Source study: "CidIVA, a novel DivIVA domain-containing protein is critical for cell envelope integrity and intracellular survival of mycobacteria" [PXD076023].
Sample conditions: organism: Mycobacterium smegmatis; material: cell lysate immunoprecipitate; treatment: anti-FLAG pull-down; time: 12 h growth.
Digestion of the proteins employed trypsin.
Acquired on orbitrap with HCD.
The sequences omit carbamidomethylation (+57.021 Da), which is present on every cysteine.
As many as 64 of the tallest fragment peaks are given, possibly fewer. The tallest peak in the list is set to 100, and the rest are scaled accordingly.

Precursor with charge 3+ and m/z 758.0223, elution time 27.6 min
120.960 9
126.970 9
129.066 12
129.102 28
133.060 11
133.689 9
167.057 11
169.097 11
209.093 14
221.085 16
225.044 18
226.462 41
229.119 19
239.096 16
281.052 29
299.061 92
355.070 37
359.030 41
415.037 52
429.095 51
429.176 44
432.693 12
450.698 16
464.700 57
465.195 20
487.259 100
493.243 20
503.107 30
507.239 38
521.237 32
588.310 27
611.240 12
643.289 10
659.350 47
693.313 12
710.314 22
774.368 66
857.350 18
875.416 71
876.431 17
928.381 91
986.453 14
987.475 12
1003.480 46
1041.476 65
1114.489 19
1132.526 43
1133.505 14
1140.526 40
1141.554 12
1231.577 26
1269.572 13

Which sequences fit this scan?
1) TQDHEVM[Oxidation]AIVEQTDATPSQR (0.99)

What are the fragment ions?
  487.259 y(4)
  588.310 y(5) +T
  659.350 y(6) +A
  774.368 y(7) +D
  875.416 y(8) +T
  1003.480 y(9) +Q
  1132.526 y(10) +E
  1231.577 y(11) +V
  611.240 b(5)
  710.314 b(6) +V
  857.350 b(7) +M[Oxidation]
  429.176 b(7)^2
  928.381 b(8) +A
  464.700 b(8)^2
  1041.476 b(9) +I
  521.237 b(9)^2
  1140.526 b(10) +V
  1269.572 b(11) +E
  986.453 y(9)-NH3
  493.243 y(9)-H2O^2
  229.119 int. EV

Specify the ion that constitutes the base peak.
m/z 487.259 is due to y(4), that is, the last 4 residues (PSQR), charge 1+.